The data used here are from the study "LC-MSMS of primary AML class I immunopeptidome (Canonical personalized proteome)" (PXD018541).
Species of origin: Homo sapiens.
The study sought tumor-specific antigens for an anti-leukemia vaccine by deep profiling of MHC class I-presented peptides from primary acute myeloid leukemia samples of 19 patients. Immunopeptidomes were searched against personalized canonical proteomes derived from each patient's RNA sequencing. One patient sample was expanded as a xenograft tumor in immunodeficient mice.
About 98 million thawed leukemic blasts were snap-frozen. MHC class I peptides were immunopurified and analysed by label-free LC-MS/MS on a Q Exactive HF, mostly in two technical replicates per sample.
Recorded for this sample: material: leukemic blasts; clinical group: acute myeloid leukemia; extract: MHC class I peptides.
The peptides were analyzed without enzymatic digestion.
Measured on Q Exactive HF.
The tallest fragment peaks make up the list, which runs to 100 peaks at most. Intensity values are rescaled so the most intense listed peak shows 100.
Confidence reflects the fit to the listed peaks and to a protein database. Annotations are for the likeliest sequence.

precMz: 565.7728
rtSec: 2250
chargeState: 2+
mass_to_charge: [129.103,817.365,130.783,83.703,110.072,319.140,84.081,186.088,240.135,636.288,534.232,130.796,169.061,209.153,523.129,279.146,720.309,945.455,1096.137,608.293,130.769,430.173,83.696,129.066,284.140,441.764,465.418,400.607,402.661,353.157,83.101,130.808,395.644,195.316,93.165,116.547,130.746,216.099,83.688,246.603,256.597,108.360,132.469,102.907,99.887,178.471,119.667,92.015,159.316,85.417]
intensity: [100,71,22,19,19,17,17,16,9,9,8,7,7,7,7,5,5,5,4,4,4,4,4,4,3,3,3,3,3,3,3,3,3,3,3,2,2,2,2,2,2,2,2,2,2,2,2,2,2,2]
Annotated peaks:
319.140 y2 +HY
534.232 y4 +SQ
720.309 y5 +W
817.365 y6 +P
945.455 y7 +K
186.088 b2 +GQ
430.173 y3-NH3
169.061 b2-NH3
353.157 int(SQH)
636.288 int(PWSQH)
84.081 K-NH3 immonium
110.072 H immonium
Match: GQKPWSQHY
Estimated probability: 99%
Elemental formula: C52H71N15O14
Theoretical neutral mass: 1129.5305 Da
Precursor error: +0.5 ppm
Intensity explained: 41%
Cleavages seen: 5 of 8
Taxon: Homo sapiens
Precursor neutral mass: 1129.531 Da